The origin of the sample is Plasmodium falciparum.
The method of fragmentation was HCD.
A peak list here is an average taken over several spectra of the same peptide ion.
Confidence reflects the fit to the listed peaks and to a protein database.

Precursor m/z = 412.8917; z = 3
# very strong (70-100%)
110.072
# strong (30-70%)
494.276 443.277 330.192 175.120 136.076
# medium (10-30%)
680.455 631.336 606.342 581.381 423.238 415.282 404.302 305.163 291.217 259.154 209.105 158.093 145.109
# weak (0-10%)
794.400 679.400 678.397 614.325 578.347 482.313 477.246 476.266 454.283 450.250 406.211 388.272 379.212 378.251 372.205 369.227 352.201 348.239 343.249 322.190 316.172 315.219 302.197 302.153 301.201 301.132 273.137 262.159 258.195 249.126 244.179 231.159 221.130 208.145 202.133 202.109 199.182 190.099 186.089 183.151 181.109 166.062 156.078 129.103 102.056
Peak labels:
- 175.120: y1
- 322.190: y2
- 423.238: y3
- 494.276: y4
- 631.336: y5
- 316.172: y5²⁺
- 794.400: y6
- 259.154: b1
- 330.192: b2
- 443.277: b3
- 606.342: b4
- 372.205: b5²⁺
- 158.093: y1-NH3
- 305.163: y2-NH3
- 406.211: y3-NH3
- 476.266: y4-H2O
- 477.246: y4-NH3
- 231.159: a1
- 302.197: a2
- 415.282: a3
- 578.347: a4
- 181.109: internal-HA-CO
- 209.105: internal-HA
- 221.130: internal-TF-CO
- 249.126: internal-TF
- 273.137: internal-YH-CO
- 301.132: internal-YH
- 110.072: imm. H
- 136.076: imm. Y
- 145.109: intact tag
Putative peptide: [+144.1021]-NAIYHATFR
P(correct): 0.99
Runners-up: -
Modified residues: an iTRAQ 4-plex tag on the N-terminus; Molecular formula: C54[13C]3H85N16[15N]O14; Theoretical neutral mass: 1235.6533 Da